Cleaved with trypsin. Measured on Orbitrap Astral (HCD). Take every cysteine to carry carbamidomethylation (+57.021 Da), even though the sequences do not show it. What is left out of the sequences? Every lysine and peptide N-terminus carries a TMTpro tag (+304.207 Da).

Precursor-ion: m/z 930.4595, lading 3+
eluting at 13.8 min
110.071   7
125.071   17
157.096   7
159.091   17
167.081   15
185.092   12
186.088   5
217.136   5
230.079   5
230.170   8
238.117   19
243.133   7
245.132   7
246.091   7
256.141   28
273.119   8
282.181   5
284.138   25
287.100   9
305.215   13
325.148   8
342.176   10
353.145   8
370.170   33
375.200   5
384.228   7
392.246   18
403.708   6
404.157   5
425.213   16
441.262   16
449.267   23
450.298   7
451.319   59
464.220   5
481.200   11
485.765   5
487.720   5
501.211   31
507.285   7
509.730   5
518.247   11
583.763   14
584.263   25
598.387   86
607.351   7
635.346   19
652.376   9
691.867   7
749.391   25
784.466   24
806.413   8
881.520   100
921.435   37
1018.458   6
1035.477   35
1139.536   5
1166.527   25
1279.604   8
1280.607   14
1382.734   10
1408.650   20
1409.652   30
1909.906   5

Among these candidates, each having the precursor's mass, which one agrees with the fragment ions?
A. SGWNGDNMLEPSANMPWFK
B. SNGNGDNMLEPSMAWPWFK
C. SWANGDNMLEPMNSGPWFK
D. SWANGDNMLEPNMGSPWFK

A fits best.

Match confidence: almost certain, 99%
Fragment matches: 451.319 = y_1; 598.387 = y_2; 784.466 = y_3; 881.520 = y_4; 441.262 = y_4++; 392.246 = b_1; 449.267 = b_2; 635.346 = b_3; 749.391 = b_4; 806.413 = b_5; 921.435 = b_6; 1035.477 = b_7; 1166.527 = b_8; 1279.604 = b_9; 1408.650 = b_10; 384.228 = y_3-NH3++; 1018.458 = b_7-NH3; 607.351 = a_3; 157.096 = internal PS-CO; 167.081 = internal PS-H2O; 185.092 = internal PS; 186.088 = internal AN; 217.136 = internal ML-CO; 230.079 = internal DN; 243.133 = internal LE; 245.132 = internal ML; 246.091 = internal NM; 273.119 = internal SAN; 284.138 = internal PW; 287.100 = internal NGD; 370.170 = internal PSAN; 404.157 = internal SANM; 501.211 = internal PSANM; 159.091 = W immonium; 305.215 = cleaved tag; 1409.652 = b_10 iso1